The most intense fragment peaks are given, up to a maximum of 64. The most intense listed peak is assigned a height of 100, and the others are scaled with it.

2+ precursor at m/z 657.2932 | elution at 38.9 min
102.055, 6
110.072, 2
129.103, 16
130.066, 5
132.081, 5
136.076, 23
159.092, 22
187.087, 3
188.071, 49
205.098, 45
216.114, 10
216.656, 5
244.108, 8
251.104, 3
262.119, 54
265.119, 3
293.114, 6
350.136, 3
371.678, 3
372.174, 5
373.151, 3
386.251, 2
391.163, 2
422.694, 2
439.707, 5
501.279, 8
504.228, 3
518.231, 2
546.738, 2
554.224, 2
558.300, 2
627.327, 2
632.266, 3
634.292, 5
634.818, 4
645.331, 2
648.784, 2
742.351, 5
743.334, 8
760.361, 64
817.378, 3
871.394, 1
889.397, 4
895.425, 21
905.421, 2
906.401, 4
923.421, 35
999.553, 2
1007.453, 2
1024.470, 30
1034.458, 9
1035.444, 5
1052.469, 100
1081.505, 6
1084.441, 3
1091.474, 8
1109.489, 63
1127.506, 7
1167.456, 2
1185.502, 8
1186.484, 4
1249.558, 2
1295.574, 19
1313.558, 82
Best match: KTRDGSDYEGW
How sure: almost certain
Mods: none | Chemical formula: C56H80N16O21 | Cleavages seen: 9 of 10 | Protein match: Neutral alpha-glucosidase AB (GANAB, Q14697) | Protein positions: 491-501 | Species: Homo sapiens | Order taken from the database: K1-T2
Fragment assignments: 1052.47 -> b9, 760.36 -> b7, 1109.49 -> b10, 262.12 -> y2, 205.10 -> y1, 923.42 -> b8, 1024.47 -> a9, 136.08 -> Y immonium, 159.09 -> W immonium, 895.43 -> a8, 1034.46 -> b9-18, 501.28 -> b4, 244.11 -> y2-18, 743.33 -> b7-17, 1091.47 -> b10-18, 293.11 -> internal YE, 102.06 -> E immonium, 1035.44 -> b9-17, 742.35 -> b7-18, 372.17 -> b7-17(2+), 906.40 -> b8-17, 373.15 -> y3-18, 350.14 -> internal YEG, 371.68 -> b7-18(2+), 1084.44 -> y9, 265.12 -> internal YE-28, 187.09 -> y1-18, 905.42 -> b8-18, 546.74 -> b10-17(2+), 386.25 -> b3, 627.33 -> b6-18, 554.22 -> y4, 558.30 -> b5, 645.33 -> b6, 391.16 -> y3, 648.78 -> precursor-17(2+)

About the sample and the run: Organism: Homo sapiens. Sample conditions: extract: MHC class I immunoprecipitated peptides. Prep note: protease digestion skipped. The spectra were recorded on orbitrap.